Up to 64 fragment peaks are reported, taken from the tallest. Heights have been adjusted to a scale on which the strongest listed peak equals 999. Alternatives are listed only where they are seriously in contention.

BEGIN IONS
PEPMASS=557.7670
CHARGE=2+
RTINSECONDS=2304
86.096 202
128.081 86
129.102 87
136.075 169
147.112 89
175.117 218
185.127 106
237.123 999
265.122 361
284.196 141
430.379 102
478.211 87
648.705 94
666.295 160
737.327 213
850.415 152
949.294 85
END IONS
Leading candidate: TYIATSSEDK
Estimated probability: 0.99
Modified residues: none
Monoisotopic mass: 1113.5190 Da
Error: +0.4 ppm
Backbone bonds with an ion: 5 of 9
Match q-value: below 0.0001
From protein: Riboflavin biosynthesis protein RibD (ribD, A0A0H2ZLX4)
Position in protein: 240-249
Species: Streptococcus pneumoniae
Precursor neutral mass: 1113.519 Da
Residues the ladder does not order: T1-Y2, T5-S6, S7-D9
Peak assignments: 86.096 is Imm-L/I | 129.102 is y1-H2O | 136.075 is Imm-Y | 147.112 is y1 | 185.127 is internal-IA | 237.123 is a2 | 265.122 is b2 | 478.211 is y4 | 666.295 is y6 | 737.327 is y7 | 850.415 is y8

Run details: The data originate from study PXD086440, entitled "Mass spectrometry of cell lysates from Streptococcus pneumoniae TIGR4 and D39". The study covers Streptococcus pneumoniae TIGR4 and Streptococcus pneumoniae D39. Proteolytic enzyme: trypsin. Acquisition instrument: Q Exactive HF.